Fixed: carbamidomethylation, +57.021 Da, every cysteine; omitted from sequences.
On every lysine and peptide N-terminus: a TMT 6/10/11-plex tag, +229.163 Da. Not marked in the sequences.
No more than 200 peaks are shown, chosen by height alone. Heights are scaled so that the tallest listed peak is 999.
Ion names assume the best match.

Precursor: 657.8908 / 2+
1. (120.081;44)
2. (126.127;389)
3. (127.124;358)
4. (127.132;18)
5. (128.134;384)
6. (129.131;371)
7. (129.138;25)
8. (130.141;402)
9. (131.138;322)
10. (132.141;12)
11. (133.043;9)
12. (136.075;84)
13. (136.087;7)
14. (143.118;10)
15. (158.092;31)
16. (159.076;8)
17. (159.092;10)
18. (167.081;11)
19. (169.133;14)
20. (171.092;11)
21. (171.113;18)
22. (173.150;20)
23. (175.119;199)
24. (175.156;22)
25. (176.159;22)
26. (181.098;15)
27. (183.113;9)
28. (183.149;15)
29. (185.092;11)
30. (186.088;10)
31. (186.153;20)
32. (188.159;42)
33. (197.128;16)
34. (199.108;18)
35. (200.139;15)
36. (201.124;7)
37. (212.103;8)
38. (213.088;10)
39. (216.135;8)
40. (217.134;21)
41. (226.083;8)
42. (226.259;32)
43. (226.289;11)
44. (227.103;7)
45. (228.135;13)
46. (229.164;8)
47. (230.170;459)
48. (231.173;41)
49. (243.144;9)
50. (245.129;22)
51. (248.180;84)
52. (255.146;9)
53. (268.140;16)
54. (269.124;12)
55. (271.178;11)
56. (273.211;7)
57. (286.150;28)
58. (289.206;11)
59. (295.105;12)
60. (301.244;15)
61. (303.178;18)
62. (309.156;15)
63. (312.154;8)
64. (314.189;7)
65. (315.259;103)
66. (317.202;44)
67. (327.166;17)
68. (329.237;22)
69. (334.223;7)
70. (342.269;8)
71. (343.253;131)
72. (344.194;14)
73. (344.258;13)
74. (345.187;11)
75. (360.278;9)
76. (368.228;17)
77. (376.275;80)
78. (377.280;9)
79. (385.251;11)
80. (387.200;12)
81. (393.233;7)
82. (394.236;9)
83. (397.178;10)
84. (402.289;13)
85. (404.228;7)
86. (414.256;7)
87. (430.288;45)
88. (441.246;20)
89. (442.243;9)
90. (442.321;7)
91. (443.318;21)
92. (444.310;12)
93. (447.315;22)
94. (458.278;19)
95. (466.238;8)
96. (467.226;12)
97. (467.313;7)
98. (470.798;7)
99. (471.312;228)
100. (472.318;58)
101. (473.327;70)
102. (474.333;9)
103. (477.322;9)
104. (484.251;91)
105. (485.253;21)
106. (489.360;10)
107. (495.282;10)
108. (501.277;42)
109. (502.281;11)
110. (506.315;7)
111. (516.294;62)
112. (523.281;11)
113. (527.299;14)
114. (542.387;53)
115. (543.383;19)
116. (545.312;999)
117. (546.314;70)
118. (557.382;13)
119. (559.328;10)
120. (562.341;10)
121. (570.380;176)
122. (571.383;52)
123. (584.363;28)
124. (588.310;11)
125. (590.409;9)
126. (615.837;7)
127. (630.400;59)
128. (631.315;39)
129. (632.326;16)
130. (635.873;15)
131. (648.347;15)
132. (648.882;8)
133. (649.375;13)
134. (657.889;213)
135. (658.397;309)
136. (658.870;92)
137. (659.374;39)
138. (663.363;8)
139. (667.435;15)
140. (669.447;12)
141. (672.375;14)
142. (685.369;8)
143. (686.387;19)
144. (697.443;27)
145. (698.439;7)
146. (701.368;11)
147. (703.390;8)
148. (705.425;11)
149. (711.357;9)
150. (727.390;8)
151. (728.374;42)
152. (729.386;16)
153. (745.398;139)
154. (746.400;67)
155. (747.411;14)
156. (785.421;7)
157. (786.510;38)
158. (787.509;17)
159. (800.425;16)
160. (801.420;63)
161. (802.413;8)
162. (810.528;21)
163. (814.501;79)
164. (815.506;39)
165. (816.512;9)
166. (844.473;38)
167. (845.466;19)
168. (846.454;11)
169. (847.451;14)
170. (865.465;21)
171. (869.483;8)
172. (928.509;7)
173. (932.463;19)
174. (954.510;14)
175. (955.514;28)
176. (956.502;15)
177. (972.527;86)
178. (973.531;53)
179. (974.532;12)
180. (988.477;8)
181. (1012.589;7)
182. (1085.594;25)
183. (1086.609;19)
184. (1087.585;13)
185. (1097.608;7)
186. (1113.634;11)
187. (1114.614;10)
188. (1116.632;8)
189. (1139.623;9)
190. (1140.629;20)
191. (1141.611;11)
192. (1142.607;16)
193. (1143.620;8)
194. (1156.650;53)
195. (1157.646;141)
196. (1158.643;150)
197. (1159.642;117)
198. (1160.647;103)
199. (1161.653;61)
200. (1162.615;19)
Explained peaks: 120.081 immonium F, 126.127 reporter, 127.124 reporter, 127.132 reporter, 128.134 reporter, 129.131 reporter, 129.138 reporter, 130.141 reporter, 131.138 reporter, 132.141 reporter isotope, 158.092 y1-NH3, 175.119 y1, 230.170 tag ion, 231.173 tag ion isotope, 286.150 y2-NH3, 303.178 y2, 309.156 int. PTQ-H2O, 315.259 a1, 327.166 int. PTQ, 343.253 b1, 344.194 int. VPF, 344.258 b1 isotope, 387.200 y3-NH3, 404.228 y3, 441.246 int. VPFP, 443.318 a2, 471.312 b2, 472.318 b2 isotope, 484.251 y4-NH3, 485.253 y4-NH3 isotope, 501.277 y4, 502.281 y4 isotope, 542.387 a3, 570.380 b3, 571.383 b3 isotope, 631.315 y5-NH3, 648.347 y5, 648.882 p-H2O++, 649.375 p-NH3++, 657.889 p++, 667.435 b4, 727.390 y6-H2O, 728.374 y6-NH3, 745.398 y6, 746.400 y6 isotope, 786.510 a5, 787.509 a5 isotope, 814.501 b5, 815.506 b5 isotope, 816.512 b5 2nd isotope, 844.473 y7, 954.510 y8-H2O, 972.527 y8, 973.531 y8 isotope, 974.532 y8 2nd isotope
Peptide: IQVPFPTQR
How sure: 99%
Runners-up: n/a
Modified residues: only the fixed ones | Cleavages seen: 8 of 8 | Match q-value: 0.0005 | Neutral mass: 1313.767 Da | Residues whose order the peaks leave open: none

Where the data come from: The sample was taken from Homo sapiens. Experimental condition: strain: SaOS-2; material: osteosarcoma cells; tmt mix: MST4 overexpression and empty vector control, three replicates each. Proteolysis: trypsin. Instrument: Orbitrap Fusion (fragmentation by HCD).